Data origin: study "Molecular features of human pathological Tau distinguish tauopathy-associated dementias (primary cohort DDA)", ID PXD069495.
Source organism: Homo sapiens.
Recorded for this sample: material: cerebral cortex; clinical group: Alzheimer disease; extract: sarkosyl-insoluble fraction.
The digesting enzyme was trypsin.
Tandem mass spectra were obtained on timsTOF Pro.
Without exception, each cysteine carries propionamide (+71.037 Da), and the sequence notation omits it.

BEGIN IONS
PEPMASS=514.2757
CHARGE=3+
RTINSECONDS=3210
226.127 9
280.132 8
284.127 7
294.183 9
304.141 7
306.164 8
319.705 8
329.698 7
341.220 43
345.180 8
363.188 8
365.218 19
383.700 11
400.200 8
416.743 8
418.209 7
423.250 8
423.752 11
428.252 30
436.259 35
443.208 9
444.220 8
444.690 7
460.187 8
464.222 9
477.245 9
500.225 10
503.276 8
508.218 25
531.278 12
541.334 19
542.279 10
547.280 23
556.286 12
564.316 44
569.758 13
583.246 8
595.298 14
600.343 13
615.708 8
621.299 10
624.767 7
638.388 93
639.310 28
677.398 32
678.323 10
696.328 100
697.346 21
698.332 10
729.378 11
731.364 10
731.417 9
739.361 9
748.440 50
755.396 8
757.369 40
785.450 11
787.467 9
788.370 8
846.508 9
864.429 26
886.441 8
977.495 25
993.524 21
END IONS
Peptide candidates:
  ETHSALGPALQAAFK - near certain, 99%
Mods: none | Formula: C69H109N19O21 | Theoretical neutral mass: 1539.8045 Da | Matched intensity: 42% | Bond coverage: 8 of 14 | Organism: Homo sapiens | Observed mass: 1539.805 Da | Order taken from the database: E1-L6, F14-K15
Peak assignments:
  696.328 b7
  748.440 y7
  564.316 y5
  436.259 y4
  677.398 y6
  639.310 b6
  864.429 b9
  508.218 b5-H2O
  977.495 b10
  547.280 y5-NH3
  365.218 y3
  621.299 b6-H2O
  678.323 b7-H2O
  294.183 y2
  731.417 y7-NH3
  423.250 y8(2+)
  418.209 int. QAAF